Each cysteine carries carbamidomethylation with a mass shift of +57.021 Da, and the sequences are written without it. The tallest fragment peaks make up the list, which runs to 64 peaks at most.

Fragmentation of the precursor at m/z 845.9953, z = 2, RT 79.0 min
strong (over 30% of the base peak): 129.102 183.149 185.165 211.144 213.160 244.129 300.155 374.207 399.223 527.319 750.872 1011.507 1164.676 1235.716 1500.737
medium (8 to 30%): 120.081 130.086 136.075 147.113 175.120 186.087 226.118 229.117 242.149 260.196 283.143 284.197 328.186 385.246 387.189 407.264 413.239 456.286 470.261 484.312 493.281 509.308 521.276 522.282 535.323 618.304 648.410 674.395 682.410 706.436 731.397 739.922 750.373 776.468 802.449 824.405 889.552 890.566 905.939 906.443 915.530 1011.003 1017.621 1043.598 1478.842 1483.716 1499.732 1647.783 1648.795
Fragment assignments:
ion	m/z
y1	147.113
y2	260.196
y3	407.264
y4	535.323
y5	648.410
y6	776.468
y7	889.552
y8	1017.621
y8²⁺	509.308
y9	1164.676
y10	1235.716
y11²⁺	682.410
y12	1478.842
y12²⁺	739.922
b2	213.160
b3	328.186
b4	456.286
b5	527.319
b6	674.395
b7	802.449
b8	915.530
b9	1043.598
y1-H2O	129.102
y1-NH3	130.086
a2	185.165
int QI	242.149
int DK	244.129
imm F	120.081
Proposed peptides:
- LVDKAFQIQLQFLK (99%)
PTMs: none | Molecular formula: C81H131N19O20 | Error: -3.4 ppm | Share of listed intensity explained: 51% | Bonds covered: 12 of 13 | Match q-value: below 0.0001 | Precursor neutral mass: 1689.976 Da
Further peaks fit a co-eluting peptide: VLADLPIYFPDENGQKLNVEEK, 3+, precursor 844.44. Ions: b3 284.197, b4 399.223, y6 731.397, y13 1499.732

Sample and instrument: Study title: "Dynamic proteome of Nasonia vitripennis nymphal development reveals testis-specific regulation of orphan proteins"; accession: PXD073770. The sample originates from Nasonia vitripennis. Enzymatic digestion was performed using trypsin. For these measurements the instrument was Q Exactive HF.